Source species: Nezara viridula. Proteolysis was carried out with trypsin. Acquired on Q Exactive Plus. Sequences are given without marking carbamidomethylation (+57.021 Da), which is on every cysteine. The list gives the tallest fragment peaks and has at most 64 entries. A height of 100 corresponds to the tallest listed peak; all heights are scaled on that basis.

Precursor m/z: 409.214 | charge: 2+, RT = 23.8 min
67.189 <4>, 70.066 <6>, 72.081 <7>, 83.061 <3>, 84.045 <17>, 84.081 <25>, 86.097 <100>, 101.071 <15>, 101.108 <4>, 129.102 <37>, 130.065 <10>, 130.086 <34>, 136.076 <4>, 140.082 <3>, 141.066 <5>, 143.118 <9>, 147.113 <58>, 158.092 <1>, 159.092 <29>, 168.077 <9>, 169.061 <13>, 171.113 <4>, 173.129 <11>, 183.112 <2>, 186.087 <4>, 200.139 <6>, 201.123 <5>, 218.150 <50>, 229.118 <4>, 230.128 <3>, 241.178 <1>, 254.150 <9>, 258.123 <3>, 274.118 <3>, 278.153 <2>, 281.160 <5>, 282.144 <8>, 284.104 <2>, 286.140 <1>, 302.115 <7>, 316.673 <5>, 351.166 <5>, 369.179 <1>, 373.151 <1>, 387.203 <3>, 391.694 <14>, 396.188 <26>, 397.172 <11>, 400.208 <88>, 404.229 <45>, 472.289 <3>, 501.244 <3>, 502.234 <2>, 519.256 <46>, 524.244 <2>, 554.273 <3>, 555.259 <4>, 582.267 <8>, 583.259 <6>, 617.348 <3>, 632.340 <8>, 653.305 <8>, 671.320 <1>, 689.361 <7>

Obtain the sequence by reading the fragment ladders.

The 2+ precursor at m/z 409.214 corresponds to a neutral mass of 816.413 Da.

The y ions, taken from the C-terminus, build up from water plus a proton (19.018):
y1 147.113: +128.095 = K
y2 218.150: +71.037 = A
y3 404.229: +186.079 = W
y4 519.256: +115.027 = D
y5 632.340: +113.084 = L/I
y6 689.361: +57.021 = G
Subtracting the last y ion from MH+: 128.06 = Q

b ions read from the N-terminal end; the starting point is a proton (1.007):
b2 186.087: +185.080 = maybe A + N, or G + Q; order not shown
b? 671.320: +485.233 = an open gap
Difference between MH+ less water and the last b ion: 128.09 = K

The peptide matched here is QGLDWAK; its mass is calculated as 816.413 Da. The masses do not tell L from I, so that choice is not read from the ladders.

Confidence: 0.99
Peaks accounted for:
mz,ion
84.045,imm Q-NH3
84.081,imm K-NH3
86.097,imm L/I
101.071,a1
101.108,imm K
129.102,y1-H2O
130.086,y1-NH3
143.118,internal GL-CO
147.113,y1
158.092,a2
159.092,imm W
168.077,b2-H2O
169.061,b2-NH3
171.113,internal GL
186.087,b2
200.139,y2-H2O
201.123,y2-NH3
218.150,y2
229.118,internal LD
230.128,internal WA-CO
258.123,internal WA
274.118,internal DW-CO
281.160,b3-H2O
282.144,b3-NH3
286.140,internal GLD
302.115,internal DW
316.673,y5++
373.151,internal DWA
387.203,y3-NH3
396.188,b4-H2O
397.172,b4-NH3
400.208,precursor-H2O++
404.229,y3
501.244,y4-H2O
502.234,y4-NH3
519.256,y4
582.267,b5-H2O
632.340,y5
653.305,b6-H2O
671.320,b6
689.361,y6